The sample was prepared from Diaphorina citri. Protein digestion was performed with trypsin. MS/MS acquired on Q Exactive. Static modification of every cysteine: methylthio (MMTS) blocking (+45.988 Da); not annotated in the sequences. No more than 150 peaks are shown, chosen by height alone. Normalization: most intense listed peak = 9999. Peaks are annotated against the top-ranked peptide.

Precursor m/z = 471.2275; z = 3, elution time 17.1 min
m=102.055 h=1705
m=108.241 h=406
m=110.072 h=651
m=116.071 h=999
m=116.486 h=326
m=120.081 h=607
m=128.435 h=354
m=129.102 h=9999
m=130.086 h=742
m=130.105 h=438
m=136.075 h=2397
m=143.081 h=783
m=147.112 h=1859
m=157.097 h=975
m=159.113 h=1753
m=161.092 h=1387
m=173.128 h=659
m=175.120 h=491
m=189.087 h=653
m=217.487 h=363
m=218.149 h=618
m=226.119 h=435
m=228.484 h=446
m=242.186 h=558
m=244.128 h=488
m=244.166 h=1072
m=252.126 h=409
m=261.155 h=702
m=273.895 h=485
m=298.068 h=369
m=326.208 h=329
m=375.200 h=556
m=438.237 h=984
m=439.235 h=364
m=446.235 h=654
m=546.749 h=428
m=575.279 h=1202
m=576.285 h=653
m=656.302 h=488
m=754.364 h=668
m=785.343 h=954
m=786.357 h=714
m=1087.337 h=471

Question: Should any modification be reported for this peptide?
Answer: Negative.

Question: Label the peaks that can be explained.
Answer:
* 147.112 = y1
* 261.155 = y2
* 375.200 = y3
* 446.235 = y4
* 575.279 = y5
* 189.087 = b2
* 129.102 = y1-H2O
* 130.086 = y1-NH3
* 244.128 = y2-NH3
* 546.749 = y9-H2O(2+)
* 161.092 = a2
* 102.055 = imm. E
* 136.075 = imm. Y
* 130.105 = y1-H2O+i
* 576.285 = y5+i

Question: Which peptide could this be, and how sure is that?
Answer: TSLKDYEEANNK
How sure: 0.99

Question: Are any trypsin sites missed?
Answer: Yes, 1; the enzyme did not cut after K4.

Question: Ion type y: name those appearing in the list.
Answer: y1, y2, y3, y4 and y5.